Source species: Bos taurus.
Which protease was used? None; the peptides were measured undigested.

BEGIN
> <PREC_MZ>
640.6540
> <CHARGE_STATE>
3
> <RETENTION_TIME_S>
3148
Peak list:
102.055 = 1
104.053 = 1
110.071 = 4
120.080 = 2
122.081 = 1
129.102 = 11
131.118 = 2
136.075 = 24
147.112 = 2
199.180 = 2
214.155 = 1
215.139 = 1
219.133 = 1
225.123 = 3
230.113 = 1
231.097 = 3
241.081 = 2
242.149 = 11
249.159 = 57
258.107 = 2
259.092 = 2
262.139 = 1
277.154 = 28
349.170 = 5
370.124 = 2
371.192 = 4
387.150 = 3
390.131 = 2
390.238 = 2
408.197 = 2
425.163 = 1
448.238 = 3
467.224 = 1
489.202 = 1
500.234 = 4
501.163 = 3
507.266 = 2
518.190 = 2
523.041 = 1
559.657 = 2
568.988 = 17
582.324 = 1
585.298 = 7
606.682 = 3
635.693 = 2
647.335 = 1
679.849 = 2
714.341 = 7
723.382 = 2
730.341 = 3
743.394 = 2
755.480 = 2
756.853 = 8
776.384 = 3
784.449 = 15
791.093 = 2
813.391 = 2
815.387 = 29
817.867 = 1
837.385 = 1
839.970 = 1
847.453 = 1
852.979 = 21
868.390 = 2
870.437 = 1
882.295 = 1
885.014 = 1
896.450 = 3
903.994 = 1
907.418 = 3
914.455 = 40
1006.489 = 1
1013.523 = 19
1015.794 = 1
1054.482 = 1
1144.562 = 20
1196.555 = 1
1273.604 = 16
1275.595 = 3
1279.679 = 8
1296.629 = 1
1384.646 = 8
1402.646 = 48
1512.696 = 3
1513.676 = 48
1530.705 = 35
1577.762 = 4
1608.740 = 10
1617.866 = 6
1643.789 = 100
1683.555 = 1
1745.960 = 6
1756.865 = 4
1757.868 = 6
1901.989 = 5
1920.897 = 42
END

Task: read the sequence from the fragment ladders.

In neutral form, the 3+ precursor at m/z 640.6540 has a mass of 1918.940 Da.

y series | from C-terminus | start H2O + H+ (19.018):
y1 147.112: +128.094 = K
y2 262.139: +115.027 = D
y3 349.170: +87.031 = S
y4 448.238: +99.068 = V
y5 585.298: +137.060 = H
y6 714.341: +129.043 = E
y7 815.387: +101.046 = T
y8 914.455: +99.068 = V
y9 1013.523: +99.068 = V
y10 1144.562: +131.039 = M
y11 1273.604: +129.042 = E
y12 1402.646: +129.042 = E
y13 1530.705: +128.059 = Q
y14 1643.789: +113.084 = L/I
y15 1756.865: +113.076 = L/I
Interval from the last y ion to the full peptide (MH+): 163.08 = Y

b series | from N-terminus | start H+ (1.007):
b2 277.154: +276.147 = possibly L/I + Y (order not shown)
b3 390.238: +113.084 = L/I
b5 647.335: +257.097 = possibly A + W, or E + Q (order not shown)
b6 776.384: +129.049 = E
b7 907.418: +131.034 = M
b8 1006.489: +99.071 = V

Peptide match YIIQEEMVVTEHVSDK; calc. mass 1918.935 Da. Telling L from I takes more than these masses.

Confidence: 99%
Ions assigned: {"y1": 147.11, "y2": 262.14, "y3": 349.17, "y4": 448.24, "y5": 585.30, "y6": 714.34, "y7": 815.39, "y7++": 408.20, "y8": 914.46, "y9": 1013.52, "y9++": 507.27, "y10": 1144.56, "y11": 1273.60, "y12": 1402.65, "y13": 1530.71, "y14": 1643.79, "y15": 1756.87, "b2": 277.15, "b3": 390.24, "b5": 647.34, "b6": 776.38, "b7": 907.42, "b8": 1006.49, "y1-H2O": 129.10, "y8-H2O": 896.45, "y12-H2O": 1384.65, "y13-H2O": 1512.70, "y13-NH3": 1513.68, "y13-H2O++": 756.85, "y14-H2O++": 813.39, "a2": 249.16, "internal-IQ-CO": 214.16, "internal-QE-CO": 230.11, "internal-TE": 231.10, "internal-EE-H2O": 241.08, "internal-IQ": 242.15, "internal-QE": 258.11, "internal-EE": 259.09, "internal-IQE": 371.19, "internal-QEE": 387.15, "internal-EEM": 390.13, "internal-VTEH": 467.22, "internal-EEMV": 489.20, "internal-IQEE": 500.23, "internal-QEEM": 518.19, "imm. E": 102.06, "imm. M": 104.05, "imm. H": 110.07, "imm. Y": 136.08, "y15 iso1": 1757.87}